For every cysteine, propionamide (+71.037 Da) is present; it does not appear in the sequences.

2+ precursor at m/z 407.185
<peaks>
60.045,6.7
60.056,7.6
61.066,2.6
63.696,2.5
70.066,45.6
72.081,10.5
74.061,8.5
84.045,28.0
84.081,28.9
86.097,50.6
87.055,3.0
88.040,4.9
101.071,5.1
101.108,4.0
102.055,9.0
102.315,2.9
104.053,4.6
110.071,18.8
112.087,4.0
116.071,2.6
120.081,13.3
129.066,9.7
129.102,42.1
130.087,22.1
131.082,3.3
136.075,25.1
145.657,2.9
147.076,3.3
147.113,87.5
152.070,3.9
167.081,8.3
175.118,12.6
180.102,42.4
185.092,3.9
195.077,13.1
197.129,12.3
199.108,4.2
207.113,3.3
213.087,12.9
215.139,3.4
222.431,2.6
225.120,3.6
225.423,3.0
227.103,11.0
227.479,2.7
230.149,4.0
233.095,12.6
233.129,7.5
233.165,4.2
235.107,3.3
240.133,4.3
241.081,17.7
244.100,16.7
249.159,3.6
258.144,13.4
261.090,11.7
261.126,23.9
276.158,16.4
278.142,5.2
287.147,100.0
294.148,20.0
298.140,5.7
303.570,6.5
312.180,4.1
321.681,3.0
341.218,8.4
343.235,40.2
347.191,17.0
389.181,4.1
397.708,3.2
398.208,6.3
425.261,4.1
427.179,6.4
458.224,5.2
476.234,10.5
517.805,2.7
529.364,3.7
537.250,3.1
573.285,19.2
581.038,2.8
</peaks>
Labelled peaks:
147.11 y1+
276.16 y2+
347.19 y3+
476.23 y4+
573.29 y5+
287.15 y5++
241.08 b2+
129.10 y1-H2O+
130.09 y1-NH3+
258.14 y2-H2O+
458.22 y4-H2O+
278.14 y5-H2O++
84.05 a1+
213.09 a2+
298.14 internal-PEA
427.18 internal-EPEA
70.07 immonium P
84.08 immonium K-NH3
101.07 immonium Q
101.11 immonium K
102.06 immonium E
Sequence: [Gln->pyro-Glu]-QEPEAEK
Estimated confidence: 0.98
Elemental formula: C34H52N8O15; Intensity explained: 49%; Backbone bonds with an ion: 5 of 6; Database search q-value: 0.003; Protein: Solute carrier family 22 member 8 (SLC22A8, F1MII8); Position in protein: 520-526

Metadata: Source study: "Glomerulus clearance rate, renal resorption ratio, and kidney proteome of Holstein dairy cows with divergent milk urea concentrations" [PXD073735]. The sample was sourced from Bos taurus. The digestion used trypsin. Instrument | Q Exactive HF.